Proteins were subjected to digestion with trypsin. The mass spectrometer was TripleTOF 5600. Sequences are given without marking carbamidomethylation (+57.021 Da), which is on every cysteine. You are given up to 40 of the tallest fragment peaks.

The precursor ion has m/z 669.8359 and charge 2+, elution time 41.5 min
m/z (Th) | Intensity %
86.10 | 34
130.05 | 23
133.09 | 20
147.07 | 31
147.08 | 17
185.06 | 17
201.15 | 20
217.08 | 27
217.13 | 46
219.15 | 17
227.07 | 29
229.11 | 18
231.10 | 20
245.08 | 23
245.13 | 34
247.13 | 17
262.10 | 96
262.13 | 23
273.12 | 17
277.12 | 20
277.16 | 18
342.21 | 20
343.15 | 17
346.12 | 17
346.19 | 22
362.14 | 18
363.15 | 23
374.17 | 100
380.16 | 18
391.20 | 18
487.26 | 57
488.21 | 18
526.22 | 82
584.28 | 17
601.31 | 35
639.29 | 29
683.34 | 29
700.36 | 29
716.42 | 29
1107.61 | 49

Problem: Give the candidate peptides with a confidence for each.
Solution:
#1 VNPFELIYTDQ (very high, 99%)

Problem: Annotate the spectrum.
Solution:
262.10: y2
526.22: y4
86.10: imm(L/I)
147.07: y1
639.29: y5
683.34: b6-NH3
700.36: b6
130.05: y1-NH3
245.08: y2-NH3
363.15: y3
346.12: y3-NH3

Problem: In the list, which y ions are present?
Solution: y1, y2, y3, y4 and y5.

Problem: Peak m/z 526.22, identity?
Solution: Ion y4 is the peak at m/z 526.22: the last 4 residues (YTDQ), charge 1+.

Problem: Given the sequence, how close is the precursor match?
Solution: Theory gives m/z 669.8324; the error is then +5.2 ppm.